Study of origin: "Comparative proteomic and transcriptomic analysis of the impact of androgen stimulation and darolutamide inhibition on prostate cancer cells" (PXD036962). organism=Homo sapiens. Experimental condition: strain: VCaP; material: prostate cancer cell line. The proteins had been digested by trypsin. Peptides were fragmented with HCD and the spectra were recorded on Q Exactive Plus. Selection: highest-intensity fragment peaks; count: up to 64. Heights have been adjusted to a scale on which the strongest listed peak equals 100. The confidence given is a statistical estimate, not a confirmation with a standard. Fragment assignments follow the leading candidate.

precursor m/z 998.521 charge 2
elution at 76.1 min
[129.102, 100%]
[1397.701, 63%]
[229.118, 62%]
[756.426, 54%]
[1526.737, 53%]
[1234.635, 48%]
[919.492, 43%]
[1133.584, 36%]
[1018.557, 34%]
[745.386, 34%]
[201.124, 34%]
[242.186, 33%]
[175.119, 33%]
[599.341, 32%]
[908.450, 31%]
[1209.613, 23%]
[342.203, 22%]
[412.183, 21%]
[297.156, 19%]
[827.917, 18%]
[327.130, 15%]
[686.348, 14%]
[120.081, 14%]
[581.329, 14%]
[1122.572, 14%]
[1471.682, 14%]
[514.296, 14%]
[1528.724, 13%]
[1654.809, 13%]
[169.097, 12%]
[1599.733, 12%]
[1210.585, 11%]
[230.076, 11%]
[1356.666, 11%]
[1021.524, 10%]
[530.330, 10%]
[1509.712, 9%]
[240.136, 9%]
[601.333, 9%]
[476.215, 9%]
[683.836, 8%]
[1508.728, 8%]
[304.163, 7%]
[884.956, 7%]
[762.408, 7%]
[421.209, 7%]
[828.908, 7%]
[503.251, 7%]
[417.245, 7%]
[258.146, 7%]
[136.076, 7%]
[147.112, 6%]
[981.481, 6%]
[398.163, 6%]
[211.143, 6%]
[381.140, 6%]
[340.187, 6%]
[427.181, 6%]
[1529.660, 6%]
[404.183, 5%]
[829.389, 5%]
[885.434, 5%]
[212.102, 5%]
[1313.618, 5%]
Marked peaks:
175.119	y1
304.163	y2
417.245	y3
530.330	y4
756.426	y6
919.492	y7
1018.557	y8
1133.584	y9
1234.635	y10
1397.701	y11
1526.737	y12
827.917	y13 2+
229.118	b2
342.203	b3
599.341	b5
762.408	b6
1508.728	y12-H2O
1509.712	y12-NH3
581.329	b5-H2O
745.386	b6-NH3
201.124	a2
240.136	int. KE-H2O
242.186	int. IK
258.146	int. KE
340.187	int. PEI
421.209	int. KEY
503.251	int. YPEI
136.076	Y immonium
Top candidate: DIIKEYTDVYPEIIER - almost certain, 99%
PTMs: none
Chemical formula: C91H142N20O30
Theoretical neutral mass: 1995.0201 Da
Bonds covered: 13 of 15
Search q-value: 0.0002
From protein: Melanoma-associated antigen D2 (MAGED2, Q9UNF1)
Organism: Homo sapiens
Measured neutral mass: 1995.027 Da